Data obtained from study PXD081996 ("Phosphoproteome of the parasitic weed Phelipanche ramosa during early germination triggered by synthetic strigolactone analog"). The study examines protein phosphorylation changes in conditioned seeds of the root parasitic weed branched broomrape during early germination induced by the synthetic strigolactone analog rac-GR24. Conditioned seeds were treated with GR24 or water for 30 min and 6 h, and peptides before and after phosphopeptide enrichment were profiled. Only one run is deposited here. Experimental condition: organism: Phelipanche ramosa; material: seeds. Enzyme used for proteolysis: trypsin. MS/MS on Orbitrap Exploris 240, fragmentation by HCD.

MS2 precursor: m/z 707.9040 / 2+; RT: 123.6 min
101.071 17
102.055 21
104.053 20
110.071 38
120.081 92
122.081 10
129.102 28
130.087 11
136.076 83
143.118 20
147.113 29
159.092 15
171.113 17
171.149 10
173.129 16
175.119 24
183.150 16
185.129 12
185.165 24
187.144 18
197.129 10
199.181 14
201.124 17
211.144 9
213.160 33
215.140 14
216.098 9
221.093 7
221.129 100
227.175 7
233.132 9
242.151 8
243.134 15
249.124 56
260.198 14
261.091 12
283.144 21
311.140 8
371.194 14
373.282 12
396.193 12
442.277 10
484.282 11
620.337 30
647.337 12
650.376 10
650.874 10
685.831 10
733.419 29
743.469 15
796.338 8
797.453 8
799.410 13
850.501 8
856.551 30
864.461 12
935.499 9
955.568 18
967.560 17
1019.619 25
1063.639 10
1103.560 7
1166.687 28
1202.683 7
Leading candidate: TFFYLEQLILK
Confidence in the match: low, 50%
Other possibilities: TFFYLEQLIIK, low, 50%
These differ only by I and L, which have the same mass.
Fragment annotation, taking the likeliest candidate:
101.071 17 immonium Q
102.055 21 immonium E
104.053 20 n/a
110.071 38 n/a
120.081 92 immonium F
122.081 10 n/a
129.102 28 y1-18
130.087 11 y1-17
136.076 83 immonium Y
143.118 20 n/a
147.113 29 y1
159.092 15 n/a
171.113 17 n/a
171.149 10 n/a
173.129 16 n/a
175.119 24 n/a
183.150 16 n/a
185.129 12 n/a
185.165 24 n/a
187.144 18 n/a
197.129 10 n/a
199.181 14 int(LI-28)
201.124 17 n/a
211.144 9 n/a
213.160 33 n/a
215.140 14 int(LE-28)
216.098 9 n/a
221.093 7 n/a
221.129 100 a2
227.175 7 int(LI)
233.132 9 n/a
242.151 8 int(QL)
243.134 15 int(LE)
249.124 56 b2
260.198 14 y2
261.091 12 n/a
283.144 21 int(FY-28)
311.140 8 int(FY)
371.194 14 int(LEQ)
373.282 12 y3
396.193 12 b3
442.277 10 n/a
484.282 11 int(LEQL)
620.337 30 n/a
647.337 12 n/a
650.376 10 n/a
650.874 10 n/a
685.831 10 n/a
733.419 29 n/a
743.469 15 y6
796.338 8 n/a
797.453 8 n/a
799.410 13 n/a
850.501 8 n/a
856.551 30 y7
864.461 12 n/a
935.499 9 n/a
955.568 18 n/a
967.560 17 n/a
1019.619 25 y8
1063.639 10 n/a
1103.560 7 n/a
1166.687 28 y9
1202.683 7 n/a